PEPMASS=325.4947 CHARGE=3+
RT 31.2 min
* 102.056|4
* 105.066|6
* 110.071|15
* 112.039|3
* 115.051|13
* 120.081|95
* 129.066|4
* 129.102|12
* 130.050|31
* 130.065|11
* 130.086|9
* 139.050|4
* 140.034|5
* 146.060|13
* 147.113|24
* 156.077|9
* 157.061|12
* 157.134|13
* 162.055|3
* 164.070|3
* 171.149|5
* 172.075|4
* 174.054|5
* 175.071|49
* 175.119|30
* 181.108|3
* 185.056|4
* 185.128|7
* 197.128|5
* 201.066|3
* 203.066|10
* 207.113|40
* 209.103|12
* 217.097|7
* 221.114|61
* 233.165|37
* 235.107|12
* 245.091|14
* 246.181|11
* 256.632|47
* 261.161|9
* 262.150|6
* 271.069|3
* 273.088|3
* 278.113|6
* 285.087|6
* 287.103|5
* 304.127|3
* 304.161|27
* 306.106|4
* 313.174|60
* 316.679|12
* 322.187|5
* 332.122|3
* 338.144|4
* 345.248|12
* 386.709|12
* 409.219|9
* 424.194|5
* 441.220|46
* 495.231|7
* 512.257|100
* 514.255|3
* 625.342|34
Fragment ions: y1 +R 175.119; y2 +E 304.161; y3 +H 441.220; y3(2+) 221.114; y4 +A 512.257; y4(2+) 256.632; y5 +L 625.342; y5(2+) 313.174; y6(2+) +F 386.709; b2 +DS 203.066; y3-NH3 424.194; y4-NH3 495.231; b2-H2O 185.056; b3-H2O 332.122; a2 175.071; int. LA-CO 157.134; int. AH-CO 181.108; int. LA 185.128; int. SF-CO 207.113; int. AH 209.103; int. SF-H2O 217.097; int. FL-CO 233.165; int. SF 235.107; int. FL 261.161; int. LAH 322.187; int. AHE 338.144; immonium E 102.056; immonium H 110.071; immonium F 120.081
Candidate: DSFLAHER
Assignment confidence: very strong, 99%
Theoretical neutral mass: 973.4617 Da
Precursor error: +0.5 ppm
Intensity explained: 73%
Bond coverage: 6 of 7
Precursor neutral mass: 973.462 Da
Order not shown by the fragments: D1-S2

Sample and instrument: Sampled organism(s): Marchantia polymorpha. The sample: run type: fraction series; material: thallus with rhizoids; pooled conditions: Tak-1, Tak-2, Mpfer-1, Mpmri-1; extract: strong cation exchange fractionation; fraction: SCX fraction 8. Peptides were generated by digestion with trypsin. Acquired on Q Exactive Plus with HCD.